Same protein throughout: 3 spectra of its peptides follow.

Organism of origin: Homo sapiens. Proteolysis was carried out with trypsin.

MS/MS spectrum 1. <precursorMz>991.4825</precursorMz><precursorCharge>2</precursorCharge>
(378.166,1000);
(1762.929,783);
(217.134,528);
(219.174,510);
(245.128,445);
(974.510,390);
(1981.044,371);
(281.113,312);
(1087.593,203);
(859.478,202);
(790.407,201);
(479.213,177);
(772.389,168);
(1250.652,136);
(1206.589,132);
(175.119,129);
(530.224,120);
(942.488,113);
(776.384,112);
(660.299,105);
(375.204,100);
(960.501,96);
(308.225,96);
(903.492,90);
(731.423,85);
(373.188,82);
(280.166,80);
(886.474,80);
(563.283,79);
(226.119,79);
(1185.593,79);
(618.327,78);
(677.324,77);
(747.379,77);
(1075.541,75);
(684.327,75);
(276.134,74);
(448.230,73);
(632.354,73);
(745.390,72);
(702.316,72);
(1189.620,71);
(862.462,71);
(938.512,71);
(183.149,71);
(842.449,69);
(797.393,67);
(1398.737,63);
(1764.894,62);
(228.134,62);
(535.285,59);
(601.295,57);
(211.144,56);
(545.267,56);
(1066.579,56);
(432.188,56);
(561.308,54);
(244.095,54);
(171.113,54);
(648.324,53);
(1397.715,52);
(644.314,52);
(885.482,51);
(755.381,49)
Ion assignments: 281.113 -> y2, 378.166 -> y3, 479.213 -> y4, 776.384 -> y7, 563.283 -> b6, 677.324 -> b7, 790.407 -> b8, 903.492 -> b9, 1206.589 -> b12, 432.188 -> b5-H2O, 545.267 -> b6-H2O, 660.299 -> b7-NH3, 885.482 -> b9-H2O, 886.474 -> b9-NH3, 535.285 -> a6
Assignment: TAGYGINILGMDPLSTPFD (0.99)

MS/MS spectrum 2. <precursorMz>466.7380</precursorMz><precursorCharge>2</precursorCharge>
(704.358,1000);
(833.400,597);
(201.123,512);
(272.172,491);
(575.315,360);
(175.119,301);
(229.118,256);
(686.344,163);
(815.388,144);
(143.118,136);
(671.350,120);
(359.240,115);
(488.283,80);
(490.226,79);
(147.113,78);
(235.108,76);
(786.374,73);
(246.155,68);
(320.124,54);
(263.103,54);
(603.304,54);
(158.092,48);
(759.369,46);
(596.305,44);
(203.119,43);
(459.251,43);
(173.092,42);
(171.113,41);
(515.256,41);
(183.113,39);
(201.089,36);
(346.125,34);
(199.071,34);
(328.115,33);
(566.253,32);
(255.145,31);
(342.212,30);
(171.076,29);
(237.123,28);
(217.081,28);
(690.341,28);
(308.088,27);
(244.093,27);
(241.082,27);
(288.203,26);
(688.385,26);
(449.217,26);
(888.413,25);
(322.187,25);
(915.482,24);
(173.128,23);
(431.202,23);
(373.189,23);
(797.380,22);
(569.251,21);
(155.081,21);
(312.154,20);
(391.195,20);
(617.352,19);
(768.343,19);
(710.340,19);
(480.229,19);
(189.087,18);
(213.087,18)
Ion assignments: 175.119 -> y1, 246.155 -> y2, 359.240 -> y3, 488.283 -> y4, 575.315 -> y5, 704.358 -> y6, 833.400 -> y7, 229.118 -> b2, 158.092 -> y1-NH3, 342.212 -> y3-NH3, 686.344 -> y6-H2O, 815.388 -> y7-H2O, 201.123 -> a2, 189.087 -> int(ES-CO), 199.071 -> int(ES-H2O), 217.081 -> int(ES), 328.115 -> int(EES-H2O), 346.125 -> int(EES)
Assignment: VEESELAR (0.99)

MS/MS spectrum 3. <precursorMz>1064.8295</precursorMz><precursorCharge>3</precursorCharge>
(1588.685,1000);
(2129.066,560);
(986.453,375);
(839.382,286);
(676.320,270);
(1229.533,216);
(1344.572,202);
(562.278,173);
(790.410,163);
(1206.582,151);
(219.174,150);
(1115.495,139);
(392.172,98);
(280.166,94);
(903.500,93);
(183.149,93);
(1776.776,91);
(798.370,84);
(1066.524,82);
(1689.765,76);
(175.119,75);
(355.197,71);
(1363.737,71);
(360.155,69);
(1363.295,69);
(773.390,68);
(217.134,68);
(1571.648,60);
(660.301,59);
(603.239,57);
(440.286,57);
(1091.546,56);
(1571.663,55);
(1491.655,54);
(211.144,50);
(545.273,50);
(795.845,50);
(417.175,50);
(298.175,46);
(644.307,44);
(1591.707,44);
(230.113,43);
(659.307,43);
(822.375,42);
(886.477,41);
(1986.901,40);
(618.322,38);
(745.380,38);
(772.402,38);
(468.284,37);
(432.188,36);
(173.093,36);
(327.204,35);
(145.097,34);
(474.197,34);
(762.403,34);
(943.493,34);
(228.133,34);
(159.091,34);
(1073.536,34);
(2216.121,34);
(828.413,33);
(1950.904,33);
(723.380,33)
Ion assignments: 175.119 -> y1, 392.172 -> y3, 562.278 -> y5, 676.320 -> y6, 839.382 -> y7, 986.453 -> y8, 1115.495 -> y9, 1229.533 -> y10, 1344.572 -> y11, 1588.685 -> y13, 1776.776 -> y15, 1986.901 -> y17, 173.093 -> b2, 230.113 -> b3, 790.410 -> b8, 903.500 -> b9, 1206.582 -> b12, 1571.663 -> y13-NH3, 432.188 -> b5-H2O, 545.273 -> b6-H2O, 660.301 -> b7-NH3, 772.402 -> b8-H2O, 773.390 -> b8-NH3, 886.477 -> b9-NH3, 943.493 -> b10-NH3, 1073.536 -> b11-H2O, 145.097 -> a2, 183.149 -> int(PL-CO), 211.144 -> int(PL), 228.133 -> int(IN), 280.166 -> int(PLS-H2O), 298.175 -> int(PLS), 360.155 -> int(PFD), 474.197 -> int(PFDN), 603.239 -> int(PFDNE)
Assignment: TAGYGINILGMDPLSTPFDNEFYNGLCNR (0.99)

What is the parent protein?
Complement component C9 (C9, P02748).

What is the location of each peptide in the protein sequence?
VEESELAR (147-154), TAGYGINILGMDPLSTPFD (155-173), TAGYGINILGMDPLSTPFDNEFYNGLCNR (155-183).

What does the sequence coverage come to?
They account for 37 of the protein's 559 residues (7%).